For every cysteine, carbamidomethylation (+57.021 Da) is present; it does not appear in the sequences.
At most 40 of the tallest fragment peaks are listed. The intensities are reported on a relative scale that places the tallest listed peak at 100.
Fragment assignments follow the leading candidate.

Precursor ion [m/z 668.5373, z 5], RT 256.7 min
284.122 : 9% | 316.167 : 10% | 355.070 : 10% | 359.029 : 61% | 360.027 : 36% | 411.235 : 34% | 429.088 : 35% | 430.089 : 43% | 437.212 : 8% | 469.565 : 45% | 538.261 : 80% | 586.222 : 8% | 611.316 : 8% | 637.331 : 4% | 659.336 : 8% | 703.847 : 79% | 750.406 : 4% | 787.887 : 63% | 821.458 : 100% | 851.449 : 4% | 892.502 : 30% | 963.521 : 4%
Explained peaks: y5 (611.316), y7 (821.458), y7 2+ (411.235), y8 (892.502), y9 (963.521), y12 3+ (437.212), y13 2+ (703.847), y13 3+ (469.565), y15 2+ (787.887), b3 (316.167), int. DPA (284.122), int. PDACAA (586.222)
Plausible peptides:
1. MLALAGTPLGMNFAFLDPAPDACAAPLGEHLR at M+1 (prob. 65%)
2. MLALAGTPLGMDFAFLDPAPDACAAPLGEHLR (prob. 20%)
Different peptides fit this precursor.

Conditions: The sample comes from Pseudomonas putida KT2440. Protease for the digest: trypsin. Instrument | LTQ Orbitrap XL.